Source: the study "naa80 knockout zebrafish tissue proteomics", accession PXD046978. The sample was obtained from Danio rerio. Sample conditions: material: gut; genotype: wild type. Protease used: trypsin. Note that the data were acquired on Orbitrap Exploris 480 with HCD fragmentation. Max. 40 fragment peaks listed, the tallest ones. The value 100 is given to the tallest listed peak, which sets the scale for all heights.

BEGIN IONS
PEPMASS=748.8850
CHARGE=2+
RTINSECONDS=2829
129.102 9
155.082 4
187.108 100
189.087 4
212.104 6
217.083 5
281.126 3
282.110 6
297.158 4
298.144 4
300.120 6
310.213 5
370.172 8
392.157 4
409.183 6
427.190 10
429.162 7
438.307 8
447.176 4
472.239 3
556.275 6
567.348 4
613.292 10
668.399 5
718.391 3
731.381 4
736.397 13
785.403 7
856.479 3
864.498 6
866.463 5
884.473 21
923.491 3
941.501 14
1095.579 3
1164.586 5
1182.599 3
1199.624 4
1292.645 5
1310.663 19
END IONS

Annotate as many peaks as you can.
{"GP internal": 155.082, "y2": 187.108, "a2": 189.087, "GPG internal": 212.104, "b2": 217.083, "y3-H2O": 297.158, "y3-NH3": 298.144, "b3-H2O": 300.120, "PLV internal": 310.213, "PGSQ internal": 370.172, "b4-H2O": 429.162, "KPLV internal": 438.307, "b4": 447.176, "y6": 556.275, "y7": 613.292, "b7": 785.403, "a8": 856.479, "b8-H2O": 866.463, "b8": 884.473, "b9-H2O": 923.491, "b9": 941.501, "b11": 1095.579, "b12-H2O": 1164.586, "b12": 1182.599, "b13-H2O": 1292.645, "b13": 1310.663}

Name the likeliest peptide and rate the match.
DTTEKPLVGPGSQPA 99%

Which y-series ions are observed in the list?
y2, y6 and y7.

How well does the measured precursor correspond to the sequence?
m/z (calc) = 748.8832; error = +2.4 ppm.

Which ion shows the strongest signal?
The peak at m/z 187.108 is y2: the last 2 residues (PA), charge 1+.

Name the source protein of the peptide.
Carnitine O-palmitoyltransferase 2, mitochondrial (cpt2, Q5U3U3), residues 402 to 416.